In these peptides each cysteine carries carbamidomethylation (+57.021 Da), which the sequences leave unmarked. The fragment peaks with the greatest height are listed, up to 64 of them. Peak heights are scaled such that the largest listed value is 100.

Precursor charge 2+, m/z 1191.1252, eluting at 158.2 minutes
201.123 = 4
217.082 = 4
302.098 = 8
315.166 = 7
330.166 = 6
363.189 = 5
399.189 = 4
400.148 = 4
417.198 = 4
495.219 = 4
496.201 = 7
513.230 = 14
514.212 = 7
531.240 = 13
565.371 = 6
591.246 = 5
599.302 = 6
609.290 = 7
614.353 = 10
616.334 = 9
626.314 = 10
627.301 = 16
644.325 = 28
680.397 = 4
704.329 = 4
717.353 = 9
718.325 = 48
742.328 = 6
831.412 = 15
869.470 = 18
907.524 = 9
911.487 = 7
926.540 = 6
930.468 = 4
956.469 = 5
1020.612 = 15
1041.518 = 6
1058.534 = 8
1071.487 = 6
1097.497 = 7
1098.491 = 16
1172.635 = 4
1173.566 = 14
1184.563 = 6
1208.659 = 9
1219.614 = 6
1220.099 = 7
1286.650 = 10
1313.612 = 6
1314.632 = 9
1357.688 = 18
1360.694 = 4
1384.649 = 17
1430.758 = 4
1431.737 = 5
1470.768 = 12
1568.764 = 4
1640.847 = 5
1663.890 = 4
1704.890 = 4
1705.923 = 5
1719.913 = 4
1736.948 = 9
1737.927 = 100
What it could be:
  TDLSNIPGLLAIDQVLPEESQ[Deamidated]K, high, 99%
Modified residues: deamidation on Q21 | Formula: C104H173N25O38 | Calculated monoisotopic mass: 2380.2373 Da | Error: -0.6 ppm | Backbone bonds with an ion: 14 of 21 | Observed mass: 2380.236 Da | Order not shown by the fragments: T1-D2, P7-L9, P17-E19, S20-K22
Peak identities: LS internal at 201.123, b2 at 217.082, LSN internal at 315.166, b3 at 330.166, y3 at 363.189, b4-18 at 399.189, b4 at 417.198, b5-18 at 513.230, b5-17 at 514.212, b5 at 531.240, PGLLAI internal at 565.371, a6 at 616.334, b6-18 at 626.314, b6-17 at 627.301, b6 at 644.325, y6 at 718.325, y7 at 831.412, y16^2+ at 869.470, b9 at 911.487, y8 at 930.468, y9-17 at 1041.518, y9 at 1058.534, y10 at 1173.566, y11 at 1286.650, y12 at 1357.688, y13 at 1470.768, y16-18 at 1719.913, y16 at 1737.927

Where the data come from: Organism: Homo sapiens. Experimental condition: run type: fraction series; material: cell lysate tryptic digest; method: 2D SCX-RP UHPLC-MS/MS, long gradients; fraction: SCX 10 mM salt step. Digestion of the proteins employed trypsin. Fragmentation method: HCD.